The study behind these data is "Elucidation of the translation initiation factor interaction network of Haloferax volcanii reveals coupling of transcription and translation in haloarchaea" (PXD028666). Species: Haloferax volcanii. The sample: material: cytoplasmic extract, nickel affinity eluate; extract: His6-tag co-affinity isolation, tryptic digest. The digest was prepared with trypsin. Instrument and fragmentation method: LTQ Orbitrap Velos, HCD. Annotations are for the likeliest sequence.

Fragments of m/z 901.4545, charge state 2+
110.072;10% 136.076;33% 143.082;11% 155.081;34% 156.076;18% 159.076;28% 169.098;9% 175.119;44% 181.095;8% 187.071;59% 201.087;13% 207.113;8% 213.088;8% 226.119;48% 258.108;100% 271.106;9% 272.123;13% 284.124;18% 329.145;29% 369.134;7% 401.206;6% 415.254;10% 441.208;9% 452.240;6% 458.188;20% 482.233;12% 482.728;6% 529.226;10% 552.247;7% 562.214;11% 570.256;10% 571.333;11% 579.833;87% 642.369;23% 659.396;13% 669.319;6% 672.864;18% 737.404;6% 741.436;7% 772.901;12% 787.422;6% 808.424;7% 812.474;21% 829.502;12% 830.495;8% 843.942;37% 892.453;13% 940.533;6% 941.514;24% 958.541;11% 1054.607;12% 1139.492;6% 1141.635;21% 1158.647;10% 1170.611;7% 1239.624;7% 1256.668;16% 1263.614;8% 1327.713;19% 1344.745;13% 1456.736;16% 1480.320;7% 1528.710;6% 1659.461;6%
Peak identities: 175.119 -> y1 +R, 659.396 -> y6, 829.502 -> y8 +AV, 958.541 -> y9 +E, 1158.647 -> y11 +SL, 579.833 -> y11++, 672.864 -> y13++ +AD, 772.901 -> y15++ +AE, 808.424 -> y16++ +A, 843.942 -> y17++ +A, 187.071 -> b2 +DA, 258.108 -> b3 +A, 329.145 -> b4 +A, 458.188 -> b5 +E, 529.226 -> b6 +A, 571.333 -> y5-NH3, 642.369 -> y6-NH3, 741.436 -> y7-NH3, 812.474 -> y8-NH3, 940.533 -> y9-H2O, 941.514 -> y9-NH3, 1054.607 -> y10-NH3, 1141.635 -> y11-NH3, 1256.668 -> y12-NH3, 1456.736 -> y14-NH3, 159.076 -> a2, 892.453 -> precursor-H2O++, 143.082 -> internal AA, 201.087 -> internal AE, 272.123 -> internal AAE, 401.206 -> internal SLEA
Proposed peptide: DAAAEADSLEAVASVARR
Probability correct: 99%
Close rivals: -
Mods: none | Formula: C73H124N24O29 | Calculated monoisotopic mass: 1800.8966 Da | Mass error: -1.2 ppm | Intensity explained: 65% | Backbone bonds with an ion: 11 of 17 | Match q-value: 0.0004 | Precursor neutral mass: 1800.894 Da | Order taken from the database: S8-L9, A11-V12, A13-R17